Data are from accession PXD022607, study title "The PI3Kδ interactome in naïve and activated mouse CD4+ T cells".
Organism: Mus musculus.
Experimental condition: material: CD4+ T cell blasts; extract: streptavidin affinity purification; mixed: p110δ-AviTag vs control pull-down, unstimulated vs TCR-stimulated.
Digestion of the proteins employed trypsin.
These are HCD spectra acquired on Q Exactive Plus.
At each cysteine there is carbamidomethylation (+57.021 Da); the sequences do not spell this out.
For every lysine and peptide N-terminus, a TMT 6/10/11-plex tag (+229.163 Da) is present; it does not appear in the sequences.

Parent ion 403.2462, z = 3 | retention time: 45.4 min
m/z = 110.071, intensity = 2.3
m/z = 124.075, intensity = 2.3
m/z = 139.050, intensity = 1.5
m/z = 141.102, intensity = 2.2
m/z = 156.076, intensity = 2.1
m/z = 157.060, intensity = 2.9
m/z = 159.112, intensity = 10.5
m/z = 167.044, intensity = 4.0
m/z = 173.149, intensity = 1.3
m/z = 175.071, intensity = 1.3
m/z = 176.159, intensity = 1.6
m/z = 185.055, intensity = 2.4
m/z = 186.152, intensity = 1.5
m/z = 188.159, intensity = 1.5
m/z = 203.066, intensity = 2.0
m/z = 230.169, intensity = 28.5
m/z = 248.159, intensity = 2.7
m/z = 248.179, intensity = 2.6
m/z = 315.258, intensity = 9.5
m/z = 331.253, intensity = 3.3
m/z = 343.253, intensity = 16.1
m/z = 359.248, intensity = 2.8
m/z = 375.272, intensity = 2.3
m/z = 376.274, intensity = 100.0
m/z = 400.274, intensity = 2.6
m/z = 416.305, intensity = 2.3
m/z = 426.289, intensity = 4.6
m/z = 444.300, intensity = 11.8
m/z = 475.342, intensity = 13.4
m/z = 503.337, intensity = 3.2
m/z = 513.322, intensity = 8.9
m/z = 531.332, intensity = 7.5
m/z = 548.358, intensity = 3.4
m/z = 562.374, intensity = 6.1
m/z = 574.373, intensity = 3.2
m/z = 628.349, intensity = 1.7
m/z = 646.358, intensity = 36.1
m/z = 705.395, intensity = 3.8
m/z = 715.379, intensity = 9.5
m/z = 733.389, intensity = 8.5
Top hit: LTSDSVK - secure
Elemental formula: C47[13C]8H96N10[15N]2O17 | Monoisotopic mass: 1206.7225 Da | Share of listed intensity explained: 84% | Cleavages seen: 6 of 6 | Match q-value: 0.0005 | Order not fixed by the main ion series: none
Fragment assignments: y1 376.274; y2 475.342; y3 562.374; b1 343.253; b2 444.300; b3 531.332; b4 646.358; b5 733.389; y1-NH3 359.248; b2-H2O 426.289; b3-H2O 513.322; b4-H2O 628.349; b5-H2O 715.379; a1 315.258; a2 416.305; a3 503.337; a5 705.395; int. SD-CO 175.071; int. SD-H2O 185.055; int. SD 203.066; intact tag 230.169